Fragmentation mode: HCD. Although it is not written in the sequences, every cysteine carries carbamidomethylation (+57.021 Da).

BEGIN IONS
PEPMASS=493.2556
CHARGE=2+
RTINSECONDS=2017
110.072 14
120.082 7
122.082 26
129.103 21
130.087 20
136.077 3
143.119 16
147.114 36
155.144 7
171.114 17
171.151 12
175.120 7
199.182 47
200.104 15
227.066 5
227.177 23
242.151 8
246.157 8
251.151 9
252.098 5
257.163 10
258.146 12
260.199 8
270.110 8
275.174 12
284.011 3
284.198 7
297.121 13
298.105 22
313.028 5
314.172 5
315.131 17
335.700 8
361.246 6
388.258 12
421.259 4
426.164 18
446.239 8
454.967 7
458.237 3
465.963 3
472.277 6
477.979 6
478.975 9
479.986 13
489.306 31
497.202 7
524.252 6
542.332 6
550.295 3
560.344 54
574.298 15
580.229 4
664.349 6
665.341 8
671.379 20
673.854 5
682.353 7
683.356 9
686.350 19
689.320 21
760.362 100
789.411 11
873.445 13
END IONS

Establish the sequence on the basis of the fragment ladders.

The uncharged mass of the precursor at m/z 493.2556 (2+) is 984.497 Da.

Beginning at water plus a proton (19.018), read the y ions from the C-terminus:
y1 147.114: +128.096 = K
y2 275.174: +128.060 = Q
y3 388.258: +113.084 = L/I
y4 489.306: +101.048 = T
y5 560.344: +71.038 = A
From the last y ion up to MH+: 425.16 = an unresolved gap

b ladder, starting at 1.007 for a proton, read from the N-terminus:
b(n) 227.066: +226.059 = an unresolved gap
b(n) 298.105: +71.039 = A
b(n) 426.164: +128.059 = Q
b(n) 497.202: +71.038 = A

So far the sequence reads (226.059 Da)AQATLQK, with masses in place of the unread parts. L is written for L/I.

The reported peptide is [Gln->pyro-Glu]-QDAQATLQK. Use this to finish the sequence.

- [Gln->pyro-Glu]-QD: calculated 226.059, observed 226.059
Peptide mass: 984.488 Da (calculated).

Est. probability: 99%
Assignments: {"y1-H2O": 129.10, "y1-NH3": 130.09, "y1": 147.11, "b2": 227.07, "y2-H2O": 257.16, "y2-NH3": 258.15, "a3": 270.11, "y2": 275.17, "b3": 298.11, "DAQ internal": 315.13, "y6-H2O²⁺": 335.70, "y3": 388.26, "b4": 426.16, "y4-NH3": 472.28, "y4": 489.31, "b5": 497.20, "y5-H2O": 542.33, "y5": 560.34, "y6-NH3": 671.38}